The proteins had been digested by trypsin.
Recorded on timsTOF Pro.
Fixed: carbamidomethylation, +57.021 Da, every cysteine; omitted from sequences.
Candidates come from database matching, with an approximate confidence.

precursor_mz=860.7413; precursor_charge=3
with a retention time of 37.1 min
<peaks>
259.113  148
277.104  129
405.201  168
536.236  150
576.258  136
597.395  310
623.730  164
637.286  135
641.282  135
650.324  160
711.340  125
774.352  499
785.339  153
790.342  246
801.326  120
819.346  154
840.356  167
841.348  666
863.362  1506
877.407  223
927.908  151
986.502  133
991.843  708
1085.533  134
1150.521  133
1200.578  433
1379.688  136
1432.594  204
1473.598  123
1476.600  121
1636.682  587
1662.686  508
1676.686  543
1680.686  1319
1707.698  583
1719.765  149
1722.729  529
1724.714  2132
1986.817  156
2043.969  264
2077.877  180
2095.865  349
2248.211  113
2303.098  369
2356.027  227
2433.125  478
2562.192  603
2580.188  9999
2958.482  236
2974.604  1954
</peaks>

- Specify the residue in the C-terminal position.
  Glutamate, written E.

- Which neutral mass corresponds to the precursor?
  Neutral mass: 2579.202 Da; formula: (m/z − 1.00728) × 3.

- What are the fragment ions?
  277.104 (y2 +EE) | 405.201 (y3 +K) | 536.236 (y4 +M) | 637.286 (y5 +T) | 774.352 (y6 +H) | 1150.521 (y9 +NVY) | 641.282 (y10²⁺ +M) | 863.362 (y14²⁺) | 785.339 (y19³⁺) | 597.395 (b5) | 1085.533 (b9) | 1200.578 (b10 +D) | 650.324 (b11²⁺ +V) | 2433.125 (b20) | 1707.698 (y14-H2O) | 2580.188 (precursor)

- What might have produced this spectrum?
  LIEKIEEDDDVMNVYHTMKEE (confidence 99%)